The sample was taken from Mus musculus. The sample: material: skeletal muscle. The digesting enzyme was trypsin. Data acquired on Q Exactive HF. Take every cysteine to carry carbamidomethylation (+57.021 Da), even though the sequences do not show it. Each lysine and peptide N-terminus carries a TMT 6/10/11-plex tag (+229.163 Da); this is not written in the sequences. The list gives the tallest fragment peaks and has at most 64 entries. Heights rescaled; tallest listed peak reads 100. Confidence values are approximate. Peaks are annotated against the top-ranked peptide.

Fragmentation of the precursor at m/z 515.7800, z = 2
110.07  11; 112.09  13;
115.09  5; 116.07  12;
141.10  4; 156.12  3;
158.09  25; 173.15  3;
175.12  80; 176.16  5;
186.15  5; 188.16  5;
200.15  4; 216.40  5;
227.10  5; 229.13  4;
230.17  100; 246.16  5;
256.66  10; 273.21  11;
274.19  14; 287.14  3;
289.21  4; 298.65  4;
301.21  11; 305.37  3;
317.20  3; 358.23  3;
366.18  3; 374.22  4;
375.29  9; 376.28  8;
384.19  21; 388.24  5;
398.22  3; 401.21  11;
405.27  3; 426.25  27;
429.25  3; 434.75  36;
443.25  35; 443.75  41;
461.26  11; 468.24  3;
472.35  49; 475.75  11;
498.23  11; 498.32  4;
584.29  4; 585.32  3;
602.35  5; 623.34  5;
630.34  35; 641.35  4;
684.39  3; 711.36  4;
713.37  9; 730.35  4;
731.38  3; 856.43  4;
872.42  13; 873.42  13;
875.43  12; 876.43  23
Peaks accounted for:
- 175.12: y(1) +R
- 401.21: y(3) +PE
- 730.35: y(6) +SQN
- 301.21: b(1) +A
- 388.24: b(2) +S
- 630.34: b(4) +QN
- 856.43: b(6) +PE
- 158.09: y(1)-NH3
- 287.14: y(2)-NH3
- 384.19: y(3)-NH3
- 498.23: y(4)-NH3
- 273.21: a(1)
- 602.35: a(4)
- 112.09: imm. R-NH3
- 230.17: whole tag
Leading candidate: ASQNPER
How sure: low, 60%
Neutral mass: 1029.545 Da